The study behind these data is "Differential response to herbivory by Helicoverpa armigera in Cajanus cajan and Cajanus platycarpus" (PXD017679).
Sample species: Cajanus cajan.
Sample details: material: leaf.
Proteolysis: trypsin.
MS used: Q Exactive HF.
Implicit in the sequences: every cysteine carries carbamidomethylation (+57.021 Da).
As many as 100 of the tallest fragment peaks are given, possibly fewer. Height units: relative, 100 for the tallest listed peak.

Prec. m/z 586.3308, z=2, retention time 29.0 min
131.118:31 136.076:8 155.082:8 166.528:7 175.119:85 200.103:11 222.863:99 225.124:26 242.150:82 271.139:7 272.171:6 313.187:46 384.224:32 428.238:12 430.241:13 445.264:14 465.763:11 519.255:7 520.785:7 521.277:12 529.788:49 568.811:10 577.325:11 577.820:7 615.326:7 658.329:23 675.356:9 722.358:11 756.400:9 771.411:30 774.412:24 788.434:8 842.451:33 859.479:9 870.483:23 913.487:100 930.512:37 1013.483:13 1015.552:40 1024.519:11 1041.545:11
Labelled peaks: 175.119 = y1 +R, 445.264 = y3 +NR, 675.356 = y5 +TE, 788.434 = y6 +L, 859.479 = y7 +A, 430.241 = y7(2+), 930.512 = y8 +A, 465.763 = y8(2+), 529.788 = y9(2+) +Q, 242.150 = b2 +IQ, 313.187 = b3 +A, 384.224 = b4 +A, 428.238 = y3-NH3, 658.329 = y5-NH3, 771.411 = y6-NH3, 842.451 = y7-NH3, 913.487 = y8-NH3, 1041.545 = y9-NH3, 520.785 = y9-H2O(2+), 521.277 = y9-NH3(2+), 225.124 = b2-NH3, 577.325 = prec-H2O(2+), 577.820 = prec-NH3(2+), 200.103 = int QA, 271.139 = int QAA
Top hit: IQAALTENRR, probability 99%
Modifications: none
Calculated monoisotopic mass: 1170.6469 Da
Explained intensity: 69%
Bond coverage: 7 of 9
Taxon: Cajanus cajan
Order taken from the database: T6-E7, N8-R9